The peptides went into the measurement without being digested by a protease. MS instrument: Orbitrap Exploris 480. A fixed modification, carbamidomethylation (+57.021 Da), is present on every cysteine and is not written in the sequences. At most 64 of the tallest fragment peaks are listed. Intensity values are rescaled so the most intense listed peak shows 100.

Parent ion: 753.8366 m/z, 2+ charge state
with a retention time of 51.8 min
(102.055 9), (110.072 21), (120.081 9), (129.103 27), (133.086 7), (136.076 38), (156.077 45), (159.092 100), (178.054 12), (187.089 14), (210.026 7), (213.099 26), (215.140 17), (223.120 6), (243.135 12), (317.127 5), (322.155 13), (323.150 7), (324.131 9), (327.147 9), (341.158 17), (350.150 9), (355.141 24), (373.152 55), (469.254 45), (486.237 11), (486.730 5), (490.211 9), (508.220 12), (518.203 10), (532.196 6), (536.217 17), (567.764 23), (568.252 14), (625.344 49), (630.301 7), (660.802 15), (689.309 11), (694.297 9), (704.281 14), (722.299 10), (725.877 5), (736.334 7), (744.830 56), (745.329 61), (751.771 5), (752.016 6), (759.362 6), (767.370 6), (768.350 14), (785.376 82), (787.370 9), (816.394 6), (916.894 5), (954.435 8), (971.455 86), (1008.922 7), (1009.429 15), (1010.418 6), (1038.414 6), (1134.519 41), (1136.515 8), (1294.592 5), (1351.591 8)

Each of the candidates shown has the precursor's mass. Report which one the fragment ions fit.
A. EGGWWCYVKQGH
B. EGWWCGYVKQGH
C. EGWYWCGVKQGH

C, namely EGWYWCGVKQGH. Series b and y, matched ions: 9 for A, 12 for B and 17 for C.

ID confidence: firm
Peak annotations: 102.06: a1; 110.07: immonium H; 136.08: immonium Y; 156.08: y1; 159.09: immonium W; 213.10: y2; 317.13: internal CGV; 322.16: internal WY-CO; 323.15: y3-H2O; 324.13: y3-NH3; 341.16: y3; 350.15: internal WY; 355.14: b3-H2O; 373.15: b3; 469.25: y4; 486.24: y8++; 508.22: a4; 518.20: b4-H2O; 536.22: b4; 567.76: y9++; 625.34: y6; 660.80: y10++; 689.31: y11++; 694.30: a5; 704.28: b5-H2O; 722.30: b5; 744.83: p-H2O++; 745.33: p-NH3++; 768.35: y7-NH3; 785.38: y7; 954.44: y8-NH3; 971.46: y8; 1010.42: a8; 1038.41: b8; 1134.52: y9; 1351.59: b11